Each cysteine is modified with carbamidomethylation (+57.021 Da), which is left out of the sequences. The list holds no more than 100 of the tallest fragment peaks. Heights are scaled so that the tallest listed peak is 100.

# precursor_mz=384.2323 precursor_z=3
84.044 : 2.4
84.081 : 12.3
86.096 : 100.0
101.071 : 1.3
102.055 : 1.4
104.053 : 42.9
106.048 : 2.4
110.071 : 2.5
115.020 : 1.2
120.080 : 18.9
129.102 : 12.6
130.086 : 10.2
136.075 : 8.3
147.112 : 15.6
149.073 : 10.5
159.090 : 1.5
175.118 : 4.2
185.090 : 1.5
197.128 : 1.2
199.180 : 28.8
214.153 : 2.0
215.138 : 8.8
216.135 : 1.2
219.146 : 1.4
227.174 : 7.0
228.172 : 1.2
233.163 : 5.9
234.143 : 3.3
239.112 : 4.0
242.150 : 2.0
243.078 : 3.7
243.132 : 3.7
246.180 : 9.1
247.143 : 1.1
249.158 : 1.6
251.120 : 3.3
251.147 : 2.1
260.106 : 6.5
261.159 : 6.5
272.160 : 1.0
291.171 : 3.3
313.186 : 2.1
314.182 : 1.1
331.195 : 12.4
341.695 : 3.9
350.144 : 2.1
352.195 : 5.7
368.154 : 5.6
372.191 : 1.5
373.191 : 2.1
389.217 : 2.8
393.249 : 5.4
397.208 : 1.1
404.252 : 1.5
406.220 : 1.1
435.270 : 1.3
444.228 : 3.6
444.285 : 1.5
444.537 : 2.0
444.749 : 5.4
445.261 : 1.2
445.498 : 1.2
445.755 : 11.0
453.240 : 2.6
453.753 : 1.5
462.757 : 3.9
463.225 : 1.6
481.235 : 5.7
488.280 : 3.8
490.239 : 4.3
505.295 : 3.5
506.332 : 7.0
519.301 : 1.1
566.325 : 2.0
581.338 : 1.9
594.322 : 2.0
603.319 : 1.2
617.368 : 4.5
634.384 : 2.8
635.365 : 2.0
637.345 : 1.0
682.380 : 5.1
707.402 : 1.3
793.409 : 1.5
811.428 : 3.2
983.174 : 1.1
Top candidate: LLLETHLPSK (confidence 0.99)
PTMs: none; Elemental formula: C53H91N13O15; Calculated monoisotopic mass: 1149.6758 Da; Mass error: -0.6 ppm; Bond coverage: 9 of 9; Protein: Nucleolar protein 56 (NOP56, O00567); Stretches of unproven order: none
Ions assigned: 86.096 is imm(L/I), 199.180 is a2, 147.112 is y1, 129.102 is y1-H2O, 331.195 is y3, 84.081 is imm(K-NH3), 130.086 is y1-NH3, 215.138 is internal LE-CO, 227.174 is b2, 352.195 is internal THL, 481.235 is internal LETH, 368.154 is internal ETH, 682.380 is y6, 239.112 is internal TH, 341.695 is y6 2+, 462.757 is y8 2+, 243.132 is internal LE, 234.143 is y2, 291.171 is y5 2+, 811.428 is y7, 110.071 is imm(H), 84.044 is imm(E-H2O), 350.144 is internal ETH-H2O, 313.186 is y3-H2O, 251.147 is internal HL, 581.338 is y5, 453.753 is y8-H2O 2+, 444.285 is y4, 185.090 is internal PS, 793.409 is y7-H2O, 102.055 is imm(E), 707.402 is b6, 216.135 is y2-H2O, 519.301 is y9 2+, 406.220 is y7 2+, 397.208 is y7-H2O 2+

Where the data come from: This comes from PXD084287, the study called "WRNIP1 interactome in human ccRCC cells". Source species: Homo sapiens. The sample: strain: 786-O; material: cell lysate immunoprecipitate; health: clear cell renal cell carcinoma; treatment: MG132; time: 6 h; extract: anti-WRNIP1 immunoprecipitation. Cleaved with trypsin. Spectra were acquired by HCD fragmentation; the instrument was Q Exactive HF.